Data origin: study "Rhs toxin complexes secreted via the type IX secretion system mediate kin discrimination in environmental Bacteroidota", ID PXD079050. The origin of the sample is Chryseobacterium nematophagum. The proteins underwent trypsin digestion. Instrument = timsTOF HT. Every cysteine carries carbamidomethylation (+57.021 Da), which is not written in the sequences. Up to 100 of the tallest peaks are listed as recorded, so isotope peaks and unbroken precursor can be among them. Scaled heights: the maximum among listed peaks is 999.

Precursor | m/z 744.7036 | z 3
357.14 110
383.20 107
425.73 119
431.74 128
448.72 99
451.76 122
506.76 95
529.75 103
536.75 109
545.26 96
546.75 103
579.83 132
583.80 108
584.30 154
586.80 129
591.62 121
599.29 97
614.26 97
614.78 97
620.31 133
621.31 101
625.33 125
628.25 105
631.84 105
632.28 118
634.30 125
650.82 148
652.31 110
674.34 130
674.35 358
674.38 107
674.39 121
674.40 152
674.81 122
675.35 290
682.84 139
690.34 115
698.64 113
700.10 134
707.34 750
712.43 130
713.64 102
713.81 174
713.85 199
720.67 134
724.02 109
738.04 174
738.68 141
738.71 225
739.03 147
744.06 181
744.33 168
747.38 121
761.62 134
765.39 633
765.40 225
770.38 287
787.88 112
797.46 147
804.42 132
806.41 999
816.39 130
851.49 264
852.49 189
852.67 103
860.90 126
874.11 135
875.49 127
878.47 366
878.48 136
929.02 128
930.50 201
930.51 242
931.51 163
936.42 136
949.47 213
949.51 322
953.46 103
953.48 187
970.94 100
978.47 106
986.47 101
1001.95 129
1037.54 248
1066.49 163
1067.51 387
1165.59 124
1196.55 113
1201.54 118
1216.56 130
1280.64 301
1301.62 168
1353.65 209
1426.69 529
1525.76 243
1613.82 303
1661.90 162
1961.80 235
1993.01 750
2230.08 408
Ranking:
- QSHGLELIASENFVSENVMK (98%)
Chemical formula: C96H154N26O33S | Calculated mass: 2231.0892 Da | Bond coverage: 10 of 19 | Protein match: Serine hydroxymethyltransferase (glyA, A0A3M7TFI4) | Species: Chryseobacterium nematophagum | Order taken from the database: Q1-E6, E16-K20
Matched peaks: y5 (620.31), y6 (707.34), y7 (806.41), y8 (953.48), y9 (1067.51), y10 (1196.55), b6 (652.31), b7 (765.39), b7 2+ (383.20), b8 (878.47), b9 (949.51), b11 (1165.59), b13 (1426.69), b13 2+ (713.85), b14 (1525.76), b6-H2O (634.30), b7-H2O (747.38), parent-H2O 3+ (738.71), parent-NH3 3+ (739.03), y5 isotope (621.31)